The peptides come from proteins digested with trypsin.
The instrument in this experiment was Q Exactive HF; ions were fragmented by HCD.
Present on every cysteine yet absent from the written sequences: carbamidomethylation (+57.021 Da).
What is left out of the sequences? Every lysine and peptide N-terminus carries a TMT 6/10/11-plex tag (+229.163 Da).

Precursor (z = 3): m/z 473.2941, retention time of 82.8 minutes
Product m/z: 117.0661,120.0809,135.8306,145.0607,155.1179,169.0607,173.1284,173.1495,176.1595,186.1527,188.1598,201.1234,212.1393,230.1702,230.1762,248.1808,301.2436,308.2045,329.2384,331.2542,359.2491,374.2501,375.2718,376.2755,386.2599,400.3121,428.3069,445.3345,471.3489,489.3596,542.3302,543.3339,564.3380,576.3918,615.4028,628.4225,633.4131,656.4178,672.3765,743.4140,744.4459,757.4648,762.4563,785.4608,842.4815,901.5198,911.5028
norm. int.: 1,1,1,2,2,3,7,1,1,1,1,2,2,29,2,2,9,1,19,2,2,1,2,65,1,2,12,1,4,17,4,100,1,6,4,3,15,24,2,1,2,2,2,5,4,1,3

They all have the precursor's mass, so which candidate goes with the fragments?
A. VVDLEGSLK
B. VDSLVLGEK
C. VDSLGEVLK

A.

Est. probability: 0.99
Peak identities:
543.3339	b3
376.2755	y1
230.1702	intact tag
656.4178	b4
329.2384	b1
489.3596	y2
633.4131	y4
428.3069	b2
301.2436	a1
173.1284	internal-SL-28
576.3918	y3
785.4608	b5
471.3489	y2-18
842.4815	b6
615.4028	y4-18
628.4225	a4
911.5028	b7-18
744.4459	y5-18
757.4648	a5
201.1234	internal-SL
359.2491	y1-17
400.3121	a2
145.0607	internal-GS
762.4563	y5
117.0661	internal-GS-28
308.2045	y4-18(2+)